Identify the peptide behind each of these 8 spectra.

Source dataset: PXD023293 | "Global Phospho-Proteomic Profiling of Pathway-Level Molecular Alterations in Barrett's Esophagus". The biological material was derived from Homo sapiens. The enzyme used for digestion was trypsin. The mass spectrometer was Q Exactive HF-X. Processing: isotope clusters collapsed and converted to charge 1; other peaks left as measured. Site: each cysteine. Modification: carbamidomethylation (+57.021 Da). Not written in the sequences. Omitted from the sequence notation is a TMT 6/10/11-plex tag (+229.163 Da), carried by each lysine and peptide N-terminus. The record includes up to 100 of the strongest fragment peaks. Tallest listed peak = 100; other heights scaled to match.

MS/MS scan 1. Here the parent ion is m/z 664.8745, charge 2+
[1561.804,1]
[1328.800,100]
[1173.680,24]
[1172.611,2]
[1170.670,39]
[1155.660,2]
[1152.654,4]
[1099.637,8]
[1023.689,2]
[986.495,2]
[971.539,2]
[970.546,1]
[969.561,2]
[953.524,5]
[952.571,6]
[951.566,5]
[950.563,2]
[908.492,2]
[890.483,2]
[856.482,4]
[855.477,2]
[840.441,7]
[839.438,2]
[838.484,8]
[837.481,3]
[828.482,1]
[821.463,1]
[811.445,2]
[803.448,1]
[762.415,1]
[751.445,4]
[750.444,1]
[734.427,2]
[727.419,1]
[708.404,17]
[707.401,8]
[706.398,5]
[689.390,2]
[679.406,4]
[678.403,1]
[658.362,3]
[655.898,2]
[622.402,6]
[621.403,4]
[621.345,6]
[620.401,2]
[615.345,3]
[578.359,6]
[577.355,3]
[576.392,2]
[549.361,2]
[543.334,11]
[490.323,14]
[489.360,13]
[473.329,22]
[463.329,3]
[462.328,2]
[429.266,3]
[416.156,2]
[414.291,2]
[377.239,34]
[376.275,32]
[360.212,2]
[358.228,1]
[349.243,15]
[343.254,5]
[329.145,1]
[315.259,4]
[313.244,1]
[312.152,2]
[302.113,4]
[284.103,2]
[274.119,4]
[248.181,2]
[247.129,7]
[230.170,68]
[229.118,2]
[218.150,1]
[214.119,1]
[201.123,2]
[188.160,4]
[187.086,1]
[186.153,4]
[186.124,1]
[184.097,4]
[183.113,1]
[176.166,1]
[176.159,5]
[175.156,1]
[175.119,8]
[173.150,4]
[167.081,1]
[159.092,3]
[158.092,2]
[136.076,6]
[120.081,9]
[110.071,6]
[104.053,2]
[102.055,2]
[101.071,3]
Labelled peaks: 175.119 -> y1 +R; 708.404 -> y6; 986.495 -> y8 +YD; 343.254 -> b1 +L; 621.345 -> b3 +YD; 734.427 -> b4 +L; 821.463 -> b5 +S; 908.492 -> b6 +S; 158.092 -> y1-NH3; 803.448 -> b5-H2O; 890.483 -> b6-H2O; 315.259 -> a1; 120.081 -> F immonium; 136.076 -> Y immonium; 230.170 -> intact tag
Interpretation: LYDLSSFVR
Certainty: 90%
Modifications: only the fixed ones | Precursor mass error: +0.4 ppm | Precursor neutral mass: 1327.734 Da | Residues whose order the peaks leave open: Y2-D3, F7-V8

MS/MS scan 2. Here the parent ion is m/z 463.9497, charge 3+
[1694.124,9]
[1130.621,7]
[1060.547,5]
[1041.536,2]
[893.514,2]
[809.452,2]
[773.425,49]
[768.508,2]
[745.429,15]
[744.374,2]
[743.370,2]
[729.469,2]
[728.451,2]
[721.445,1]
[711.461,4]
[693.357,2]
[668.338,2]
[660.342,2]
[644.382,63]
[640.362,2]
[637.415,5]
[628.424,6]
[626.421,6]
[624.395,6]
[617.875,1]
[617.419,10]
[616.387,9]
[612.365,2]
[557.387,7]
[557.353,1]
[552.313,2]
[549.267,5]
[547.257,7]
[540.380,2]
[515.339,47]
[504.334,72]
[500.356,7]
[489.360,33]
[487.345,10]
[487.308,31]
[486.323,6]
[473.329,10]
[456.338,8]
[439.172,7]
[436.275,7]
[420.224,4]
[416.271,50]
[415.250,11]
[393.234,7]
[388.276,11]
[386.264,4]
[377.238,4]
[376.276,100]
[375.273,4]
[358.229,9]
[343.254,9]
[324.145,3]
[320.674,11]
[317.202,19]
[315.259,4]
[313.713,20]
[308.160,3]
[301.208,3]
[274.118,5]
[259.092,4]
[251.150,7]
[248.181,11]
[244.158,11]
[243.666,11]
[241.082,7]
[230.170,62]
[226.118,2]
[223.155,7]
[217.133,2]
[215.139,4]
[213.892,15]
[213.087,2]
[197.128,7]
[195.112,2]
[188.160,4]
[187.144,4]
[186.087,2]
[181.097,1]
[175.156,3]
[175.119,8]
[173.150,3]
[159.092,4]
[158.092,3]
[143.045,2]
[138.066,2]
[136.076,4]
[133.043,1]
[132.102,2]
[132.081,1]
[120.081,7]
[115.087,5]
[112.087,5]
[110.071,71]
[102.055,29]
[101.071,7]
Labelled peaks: 376.276 -> y1 +K; 504.334 -> y2 +Q; 617.419 -> y3 +I; 317.202 -> b1 +S; 416.271 -> b2 +V; 515.339 -> b3 +V; 644.382 -> b4 +E; 773.425 -> b5 +E; 486.323 -> y2-H2O; 487.308 -> y2-NH3; 244.158 -> y2-NH3++; 728.451 -> y4-H2O; 388.276 -> a2; 487.345 -> a3; 616.387 -> a4; 745.429 -> a5; 241.082 -> int. EE-H2O; 259.092 -> int. EE; 101.071 -> Q immonium; 102.055 -> E immonium; 230.170 -> intact tag
Interpretation: SVVEEIQK
Certainty: 99%
Modifications: only the fixed ones | Precursor mass error: -0.6 ppm | Precursor neutral mass: 1388.827 Da | Residues whose order the peaks leave open: none

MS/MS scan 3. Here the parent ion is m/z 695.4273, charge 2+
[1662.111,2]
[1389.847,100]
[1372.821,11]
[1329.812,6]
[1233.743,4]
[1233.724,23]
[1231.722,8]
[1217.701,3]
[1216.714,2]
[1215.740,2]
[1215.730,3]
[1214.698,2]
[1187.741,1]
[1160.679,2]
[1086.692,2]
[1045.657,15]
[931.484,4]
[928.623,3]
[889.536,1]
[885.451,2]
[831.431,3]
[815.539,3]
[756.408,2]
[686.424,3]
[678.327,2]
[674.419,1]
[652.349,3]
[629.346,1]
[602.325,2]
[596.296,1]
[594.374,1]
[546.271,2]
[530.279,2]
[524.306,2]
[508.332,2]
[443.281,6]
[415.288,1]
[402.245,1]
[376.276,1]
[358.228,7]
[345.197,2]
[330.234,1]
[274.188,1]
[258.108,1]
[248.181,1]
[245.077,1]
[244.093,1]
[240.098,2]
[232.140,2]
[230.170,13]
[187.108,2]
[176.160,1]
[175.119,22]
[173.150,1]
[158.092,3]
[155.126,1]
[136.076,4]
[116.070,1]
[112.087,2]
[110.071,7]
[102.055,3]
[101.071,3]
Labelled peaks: 175.119 -> y1 +R; 1045.657 -> y7; 345.197 -> b1 +D; 815.539 -> b3 +KL; 928.623 -> b4 +L; 508.332 -> b5++ +S; 1086.692 -> b6 +A; 1215.740 -> b7 +E; 158.092 -> y1-NH3; 1187.741 -> a7; 686.424 -> precursor-H2O++; 1389.847 -> precursor; 102.055 -> E immonium; 112.087 -> R-NH3 immonium; 230.170 -> intact tag
Interpretation: DKLLSAER
Certainty: 98%
Modifications: only the fixed ones | Precursor mass error: +0.5 ppm | Precursor neutral mass: 1388.840 Da | Residues whose order the peaks leave open: K2-L3

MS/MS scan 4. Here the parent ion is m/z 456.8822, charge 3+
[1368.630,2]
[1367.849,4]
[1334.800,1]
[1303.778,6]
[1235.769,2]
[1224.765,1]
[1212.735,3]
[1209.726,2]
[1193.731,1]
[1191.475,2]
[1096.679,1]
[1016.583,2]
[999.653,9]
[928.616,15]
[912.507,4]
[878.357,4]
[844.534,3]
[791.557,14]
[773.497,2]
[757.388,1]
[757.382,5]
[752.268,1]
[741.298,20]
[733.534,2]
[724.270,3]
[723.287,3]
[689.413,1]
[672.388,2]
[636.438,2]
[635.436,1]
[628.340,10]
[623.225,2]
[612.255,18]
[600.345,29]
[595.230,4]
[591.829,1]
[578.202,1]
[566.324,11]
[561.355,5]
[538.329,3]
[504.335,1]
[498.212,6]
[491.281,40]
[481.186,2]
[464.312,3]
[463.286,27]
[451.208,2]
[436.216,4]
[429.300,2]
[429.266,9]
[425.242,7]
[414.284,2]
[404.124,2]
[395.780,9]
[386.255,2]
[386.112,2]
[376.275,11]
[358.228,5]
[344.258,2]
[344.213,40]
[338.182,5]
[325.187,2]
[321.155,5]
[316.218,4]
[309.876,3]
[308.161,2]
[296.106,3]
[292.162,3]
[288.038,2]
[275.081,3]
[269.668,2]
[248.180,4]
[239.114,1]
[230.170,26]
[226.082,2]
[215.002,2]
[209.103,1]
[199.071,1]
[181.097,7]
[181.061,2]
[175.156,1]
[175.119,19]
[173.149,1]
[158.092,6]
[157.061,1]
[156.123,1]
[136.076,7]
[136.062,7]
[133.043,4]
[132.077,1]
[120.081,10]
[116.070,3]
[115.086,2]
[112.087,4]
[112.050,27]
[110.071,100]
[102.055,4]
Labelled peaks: 175.119 -> y1 +R; 338.182 -> y2 +Y; 498.212 -> y3 +C; 612.255 -> y4 +N; 741.298 -> y5 +E; 878.357 -> y6 +H; 344.213 -> b1 +N; 491.281 -> b2 +F; 628.340 -> b3 +H; 757.382 -> b4 +E; 436.216 -> b5++ +N; 158.092 -> y1-NH3; 321.155 -> y2-NH3; 481.186 -> y3-NH3; 595.230 -> y4-NH3; 723.287 -> y5-H2O; 724.270 -> y5-NH3; 316.218 -> a1; 463.286 -> a2; 600.345 -> a3; 451.208 -> precursor-NH3+++; 1368.630 -> precursor; 275.081 -> int. NC; 386.112 -> int. ENC-H2O; 404.124 -> int. ENC; 102.055 -> E immonium; 110.071 -> H immonium; 112.087 -> R-NH3 immonium; 120.081 -> F immonium; 133.043 -> C(cam) immonium; 136.076 -> Y immonium; 230.170 -> intact tag
Interpretation: NFHENCYR
Certainty: 99%
Modifications: only the fixed ones | Precursor mass error: +0.3 ppm | Precursor neutral mass: 1367.625 Da | Residues whose order the peaks leave open: none

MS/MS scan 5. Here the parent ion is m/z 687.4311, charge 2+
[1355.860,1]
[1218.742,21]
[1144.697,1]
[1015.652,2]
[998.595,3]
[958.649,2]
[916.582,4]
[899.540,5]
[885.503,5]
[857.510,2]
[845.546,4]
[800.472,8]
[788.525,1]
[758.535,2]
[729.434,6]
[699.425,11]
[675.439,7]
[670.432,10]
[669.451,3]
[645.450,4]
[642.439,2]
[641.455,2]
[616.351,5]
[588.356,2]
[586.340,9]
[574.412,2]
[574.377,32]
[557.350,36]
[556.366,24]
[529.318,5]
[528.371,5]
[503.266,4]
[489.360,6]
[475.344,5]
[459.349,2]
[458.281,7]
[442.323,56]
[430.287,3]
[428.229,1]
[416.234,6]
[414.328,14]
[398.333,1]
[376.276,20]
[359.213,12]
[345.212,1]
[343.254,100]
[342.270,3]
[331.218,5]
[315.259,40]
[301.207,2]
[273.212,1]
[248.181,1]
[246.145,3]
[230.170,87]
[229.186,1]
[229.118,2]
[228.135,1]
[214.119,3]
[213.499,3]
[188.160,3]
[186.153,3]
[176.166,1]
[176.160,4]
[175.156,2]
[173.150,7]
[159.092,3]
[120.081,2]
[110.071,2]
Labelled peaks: 376.276 -> y1 +K; 489.360 -> y2 +I; 675.439 -> y3 +W; 788.525 -> y4 +L; 845.546 -> y5 +G; 916.582 -> y6 +A; 1015.652 -> y7 +V; 359.213 -> b1 +E; 458.281 -> b2 +V; 529.318 -> b3 +A; 586.340 -> b4 +G; 699.425 -> b5 +L; 885.503 -> b6 +W; 998.595 -> b7 +I; 331.218 -> a1; 430.287 -> a2; 857.510 -> a6; 159.092 -> W immonium; 230.170 -> intact tag
Interpretation: EVAGLWIK
Certainty: 99%
Modifications: only the fixed ones | Precursor mass error: -0.6 ppm | Precursor neutral mass: 1372.848 Da | Residues whose order the peaks leave open: none

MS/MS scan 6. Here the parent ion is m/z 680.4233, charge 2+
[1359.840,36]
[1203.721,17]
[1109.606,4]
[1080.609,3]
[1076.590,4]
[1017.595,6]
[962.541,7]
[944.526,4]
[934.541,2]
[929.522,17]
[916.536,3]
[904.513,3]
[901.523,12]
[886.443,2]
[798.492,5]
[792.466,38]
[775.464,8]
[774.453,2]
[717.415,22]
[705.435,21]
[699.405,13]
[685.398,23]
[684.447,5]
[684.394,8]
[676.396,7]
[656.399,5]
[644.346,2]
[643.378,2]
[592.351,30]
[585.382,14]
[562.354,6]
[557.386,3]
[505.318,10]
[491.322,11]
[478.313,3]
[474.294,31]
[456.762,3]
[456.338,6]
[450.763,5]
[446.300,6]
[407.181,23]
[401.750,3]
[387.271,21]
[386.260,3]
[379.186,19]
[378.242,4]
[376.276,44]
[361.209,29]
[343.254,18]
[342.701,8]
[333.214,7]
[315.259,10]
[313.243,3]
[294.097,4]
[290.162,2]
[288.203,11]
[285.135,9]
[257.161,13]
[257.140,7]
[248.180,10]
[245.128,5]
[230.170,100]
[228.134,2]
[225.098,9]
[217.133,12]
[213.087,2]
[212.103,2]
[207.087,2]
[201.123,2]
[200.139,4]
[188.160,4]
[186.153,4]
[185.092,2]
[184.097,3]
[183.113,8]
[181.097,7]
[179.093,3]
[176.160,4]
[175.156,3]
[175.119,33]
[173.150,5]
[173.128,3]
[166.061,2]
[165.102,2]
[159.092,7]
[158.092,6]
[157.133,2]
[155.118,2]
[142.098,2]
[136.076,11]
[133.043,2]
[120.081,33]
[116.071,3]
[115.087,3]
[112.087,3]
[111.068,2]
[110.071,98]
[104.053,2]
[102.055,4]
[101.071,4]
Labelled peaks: 376.276 -> y1 +K; 562.354 -> y2 +W; 676.396 -> y3 +N; 775.464 -> y4 +V; 904.513 -> y5 +E; 1017.595 -> y6 +L; 343.254 -> b1 +L; 456.338 -> b2 +L; 585.382 -> b3 +E; 684.447 -> b4 +V; 798.492 -> b5 +N; 315.259 -> a1; 557.386 -> a3; 1359.840 -> precursor; 102.055 -> E immonium; 159.092 -> W immonium; 230.170 -> intact tag
Interpretation: LLEVNWK
Certainty: 90%
Modifications: only the fixed ones | Precursor mass error: -0.5 ppm | Precursor neutral mass: 1358.832 Da | Residues whose order the peaks leave open: none

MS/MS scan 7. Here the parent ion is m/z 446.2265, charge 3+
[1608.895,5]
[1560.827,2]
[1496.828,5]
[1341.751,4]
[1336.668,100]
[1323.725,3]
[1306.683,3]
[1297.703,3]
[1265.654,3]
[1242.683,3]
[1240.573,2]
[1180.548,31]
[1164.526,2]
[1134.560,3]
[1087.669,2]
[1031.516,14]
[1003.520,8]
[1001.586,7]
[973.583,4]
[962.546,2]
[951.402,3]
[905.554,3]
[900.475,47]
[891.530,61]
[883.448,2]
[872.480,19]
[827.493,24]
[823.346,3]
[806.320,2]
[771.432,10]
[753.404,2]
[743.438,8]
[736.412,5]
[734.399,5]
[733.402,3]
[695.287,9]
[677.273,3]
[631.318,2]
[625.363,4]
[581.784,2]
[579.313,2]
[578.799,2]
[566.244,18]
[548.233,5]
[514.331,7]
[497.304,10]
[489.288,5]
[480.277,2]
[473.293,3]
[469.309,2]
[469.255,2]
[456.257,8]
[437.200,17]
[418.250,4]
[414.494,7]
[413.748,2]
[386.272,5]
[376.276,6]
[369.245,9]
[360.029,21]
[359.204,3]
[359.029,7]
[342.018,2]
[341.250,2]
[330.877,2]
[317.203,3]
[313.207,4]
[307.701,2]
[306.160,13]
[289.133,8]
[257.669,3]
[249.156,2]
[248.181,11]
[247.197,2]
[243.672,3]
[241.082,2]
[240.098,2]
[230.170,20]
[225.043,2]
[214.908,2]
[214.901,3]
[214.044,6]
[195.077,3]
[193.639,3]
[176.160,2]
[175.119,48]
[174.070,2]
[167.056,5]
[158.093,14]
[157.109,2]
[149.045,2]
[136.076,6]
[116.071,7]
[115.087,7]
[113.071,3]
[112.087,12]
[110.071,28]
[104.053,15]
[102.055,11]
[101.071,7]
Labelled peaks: 175.119 -> y1 +R; 306.160 -> y2 +M; 437.200 -> y3 +M; 566.244 -> y4 +E; 695.287 -> y5 +E; 823.346 -> y6 +Q; 951.402 -> y7 +Q; 386.272 -> b1 +R; 193.639 -> b1++; 514.331 -> b2 +Q; 257.669 -> b2++; 771.432 -> b4 +QE; 900.475 -> b5 +E; 1031.516 -> b6 +M; 581.784 -> b7++ +M; 157.109 -> y1-H2O; 158.093 -> y1-NH3; 289.133 -> y2-NH3; 548.233 -> y4-H2O; 677.273 -> y5-H2O; 806.320 -> y6-NH3; 497.304 -> b2-NH3; 249.156 -> b2-NH3++; 625.363 -> b3-NH3; 883.448 -> b5-NH3; 743.438 -> a4; 872.480 -> a5; 1003.520 -> a6; 1336.668 -> precursor; 101.071 -> Q immonium; 102.055 -> E immonium; 104.053 -> M immonium; 112.087 -> R-NH3 immonium; 230.170 -> intact tag
Interpretation: RQQEEMMR
Certainty: 99%
Modifications: only the fixed ones | Precursor mass error: -1.0 ppm | Precursor neutral mass: 1335.658 Da | Residues whose order the peaks leave open: none

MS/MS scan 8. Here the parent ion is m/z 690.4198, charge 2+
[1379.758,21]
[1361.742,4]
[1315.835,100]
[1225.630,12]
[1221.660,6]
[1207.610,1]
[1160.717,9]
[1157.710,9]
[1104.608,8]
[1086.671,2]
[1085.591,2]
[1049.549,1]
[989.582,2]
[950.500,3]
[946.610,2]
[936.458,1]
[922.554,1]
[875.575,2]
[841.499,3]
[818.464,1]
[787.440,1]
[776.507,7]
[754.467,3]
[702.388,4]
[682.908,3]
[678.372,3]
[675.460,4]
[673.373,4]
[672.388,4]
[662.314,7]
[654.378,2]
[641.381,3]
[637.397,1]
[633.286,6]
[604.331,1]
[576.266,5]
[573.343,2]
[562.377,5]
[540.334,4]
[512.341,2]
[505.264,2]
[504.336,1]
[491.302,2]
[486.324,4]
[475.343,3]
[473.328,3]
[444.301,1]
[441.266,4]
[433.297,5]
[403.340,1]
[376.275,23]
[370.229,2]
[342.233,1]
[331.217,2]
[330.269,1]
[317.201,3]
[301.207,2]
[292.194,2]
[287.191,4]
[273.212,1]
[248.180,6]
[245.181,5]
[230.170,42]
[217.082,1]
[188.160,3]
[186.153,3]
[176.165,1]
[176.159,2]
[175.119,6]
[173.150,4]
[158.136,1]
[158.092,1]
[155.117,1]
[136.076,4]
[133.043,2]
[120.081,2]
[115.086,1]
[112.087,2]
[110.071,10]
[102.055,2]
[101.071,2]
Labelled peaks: 376.275 -> y1 +K; 475.343 -> y2 +V; 562.377 -> y3 +S; 675.460 -> y4 +I; 776.507 -> y5 +T; 875.575 -> y6 +V; 946.610 -> y7 +A; 287.191 -> b1 +G; 505.264 -> b3 +M(+15.99)A; 604.331 -> b4 +V; 818.464 -> b6 +TI; 370.229 -> b2-CH4SO; 441.266 -> b3-CH4SO; 540.334 -> b4-CH4SO; 641.381 -> b5-CH4SO; 754.467 -> b6-CH4SO; 841.499 -> b7-CH4SO; 230.170 -> intact tag
Interpretation: GM(+15.99)AVTISVK
Certainty: 90%
Modifications: oxidation on M2 | Precursor mass error: -0.7 ppm | Precursor neutral mass: 1378.825 Da | Residues whose order the peaks leave open: none